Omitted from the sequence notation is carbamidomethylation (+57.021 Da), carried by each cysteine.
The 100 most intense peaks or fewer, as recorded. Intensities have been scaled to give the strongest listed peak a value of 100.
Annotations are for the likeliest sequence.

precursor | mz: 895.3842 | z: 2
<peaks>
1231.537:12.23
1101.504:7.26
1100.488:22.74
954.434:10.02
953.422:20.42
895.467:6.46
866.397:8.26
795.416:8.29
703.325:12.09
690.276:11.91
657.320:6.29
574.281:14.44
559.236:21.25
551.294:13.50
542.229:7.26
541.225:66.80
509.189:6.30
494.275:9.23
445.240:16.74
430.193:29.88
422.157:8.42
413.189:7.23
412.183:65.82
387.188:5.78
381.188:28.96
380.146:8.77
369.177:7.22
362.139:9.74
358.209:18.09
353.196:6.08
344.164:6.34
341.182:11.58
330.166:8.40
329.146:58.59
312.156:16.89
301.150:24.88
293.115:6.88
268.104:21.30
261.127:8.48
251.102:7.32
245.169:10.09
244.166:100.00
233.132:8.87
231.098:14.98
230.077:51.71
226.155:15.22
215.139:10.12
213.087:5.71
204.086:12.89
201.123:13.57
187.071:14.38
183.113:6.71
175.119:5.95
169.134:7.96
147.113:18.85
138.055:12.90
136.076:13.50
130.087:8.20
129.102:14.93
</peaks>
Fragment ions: 244.166 [y2] | 541.225 [b5-H2O] | 412.183 [b4-H2O] | 329.146 [b3] | 230.077 [b2] | 430.193 [b4] | 301.150 [a3] | 1100.488 [y9] | 559.236 [b5] | 953.422 [y8] | 147.113 [y1] | 358.209 [y3] | 312.156 [int. EVT-H2O] | 445.240 [y4] | 226.155 [y2-H2O] | 231.098 [int. TE] | 129.102 [y1-H2O] | 574.281 [y5] | 201.123 [int. VT] | 136.076 [Imm-Y] | 1231.537 [y10] | 703.325 [y6] | 690.276 [b6] | 341.182 [y3-NH3] | 245.169 [y2 isotope] | 362.139 [int. TEM] | 380.146 [int. SYE] | 422.157 [int. YEE] | 330.166 [int. EVT] | 866.397 [y7] | 130.087 [y1-NH3] | 251.102 [int. SY] | 542.229 [b5-H2O isotope] | 413.189 [b4-H2O isotope] | 293.115 [int. YE] | 183.113 [int. VT-H2O] | 509.189 [int. SYEE] | 213.087 [int. TE-H2O]
Candidates, best first:
#1 (+43.01)-GEVTEMFSYEESNPK 0.99
PTMs: carbamylation on the N-terminus
Theoretical neutral mass: 1788.7512 Da
Precursor mass error: +1.5 ppm
Intensity explained: 78%
Cleavages seen: 13 of 14
Order not shown by the fragments: G1-E2

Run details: The sample analysed here came from Homo sapiens. The sample: clinical group: histologically normal; time: adult; material: monocytes; extract: basic reversed-phase peptide fractionation; method: basic reversed-phase fractionation, LTQ Orbitrap Elite; fraction: 23. Proteins were proteolysed with trypsin. Fragmentation | HCD.